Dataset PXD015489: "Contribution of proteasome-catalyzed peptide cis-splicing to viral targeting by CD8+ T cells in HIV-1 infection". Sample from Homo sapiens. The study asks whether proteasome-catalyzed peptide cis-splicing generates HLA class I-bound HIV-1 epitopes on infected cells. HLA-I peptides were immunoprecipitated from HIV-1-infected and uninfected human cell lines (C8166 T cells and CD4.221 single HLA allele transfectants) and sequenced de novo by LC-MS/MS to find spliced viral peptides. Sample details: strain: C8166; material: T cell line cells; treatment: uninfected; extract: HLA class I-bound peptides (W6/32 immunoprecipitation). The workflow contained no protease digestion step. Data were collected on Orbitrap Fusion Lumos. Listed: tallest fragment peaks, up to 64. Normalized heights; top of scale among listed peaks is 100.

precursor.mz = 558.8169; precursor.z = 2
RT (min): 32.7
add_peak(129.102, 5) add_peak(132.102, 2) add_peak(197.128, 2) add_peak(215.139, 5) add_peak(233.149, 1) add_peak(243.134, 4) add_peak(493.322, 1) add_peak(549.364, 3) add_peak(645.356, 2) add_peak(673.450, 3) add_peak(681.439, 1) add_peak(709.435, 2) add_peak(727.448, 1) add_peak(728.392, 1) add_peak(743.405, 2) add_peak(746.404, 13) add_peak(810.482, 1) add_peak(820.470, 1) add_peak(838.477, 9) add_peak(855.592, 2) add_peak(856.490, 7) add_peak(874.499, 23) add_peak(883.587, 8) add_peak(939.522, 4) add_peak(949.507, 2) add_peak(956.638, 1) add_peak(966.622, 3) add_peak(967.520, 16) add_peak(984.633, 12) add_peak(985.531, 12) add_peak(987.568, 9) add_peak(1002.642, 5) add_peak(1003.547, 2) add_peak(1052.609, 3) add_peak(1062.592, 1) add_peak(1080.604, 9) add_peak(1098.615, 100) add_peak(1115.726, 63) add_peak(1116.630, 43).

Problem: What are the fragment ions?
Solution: 132.102 -> y1, 215.139 -> a2, 243.134 -> b2, 645.356 -> y5, 709.435 -> b6-H2O, 727.448 -> b6, 728.392 -> y6-H2O, 746.404 -> y6, 838.477 -> b7-H2O, 856.490 -> b7, 874.499 -> y7, 967.520 -> b8-H2O, 985.531 -> b8, 1116.630 -> precursor

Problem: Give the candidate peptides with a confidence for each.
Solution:
* ELKTRVEEL (99%)

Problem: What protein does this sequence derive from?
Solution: Cilia- and flagella-associated protein 57 (CFAP57, Q96MR6), residues 703 to 711.

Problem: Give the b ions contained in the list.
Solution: b2, b6, b7 and b8.

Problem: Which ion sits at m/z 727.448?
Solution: At m/z 727.448: b6, corresponding to the first 6 residues (ELKTRV), charge 1+.

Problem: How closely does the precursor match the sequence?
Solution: Since the calculated m/z is 558.8166, the error works out to +0.5 ppm.